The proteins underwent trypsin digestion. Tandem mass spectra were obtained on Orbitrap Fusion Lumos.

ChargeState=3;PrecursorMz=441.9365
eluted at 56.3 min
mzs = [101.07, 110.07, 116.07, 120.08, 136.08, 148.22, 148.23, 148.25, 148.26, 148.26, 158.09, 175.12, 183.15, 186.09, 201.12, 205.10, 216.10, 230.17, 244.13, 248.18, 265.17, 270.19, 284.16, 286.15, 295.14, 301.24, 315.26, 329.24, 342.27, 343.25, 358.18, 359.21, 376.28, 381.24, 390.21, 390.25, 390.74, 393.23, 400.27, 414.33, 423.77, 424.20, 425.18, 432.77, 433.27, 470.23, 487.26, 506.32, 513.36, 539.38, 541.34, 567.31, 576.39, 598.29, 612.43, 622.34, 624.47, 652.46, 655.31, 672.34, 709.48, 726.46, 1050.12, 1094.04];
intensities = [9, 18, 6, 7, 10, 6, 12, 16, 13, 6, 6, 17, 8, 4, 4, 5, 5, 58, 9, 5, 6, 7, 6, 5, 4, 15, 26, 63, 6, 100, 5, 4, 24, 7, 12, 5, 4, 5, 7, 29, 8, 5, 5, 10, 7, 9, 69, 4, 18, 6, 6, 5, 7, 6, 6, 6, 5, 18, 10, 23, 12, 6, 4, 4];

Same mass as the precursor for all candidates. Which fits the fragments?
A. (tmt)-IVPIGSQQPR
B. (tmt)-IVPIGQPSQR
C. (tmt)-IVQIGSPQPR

Candidate B. Per candidate, the matched b and y ions number 6 for A, 9 for B and 2 for C.

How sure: almost certain, 99%
Fragment annotation: {"343.25": "b_1", "487.26": "y_4", "230.17": "intact tag", "414.33": "a_2", "315.26": "a_1", "672.34": "y_6", "652.46": "b_4", "175.12": "y_1", "709.48": "b_5", "390.21": "y_3", "655.31": "y_6-NH3", "101.07": "imm Q", "470.23": "y_4-NH3", "244.13": "y_4²⁺", "158.09": "y_1-NH3", "598.29": "y_5-NH3", "539.38": "b_3", "286.15": "y_2-NH3", "624.47": "a_4", "216.10": "internal SQ", "186.09": "internal GQ"}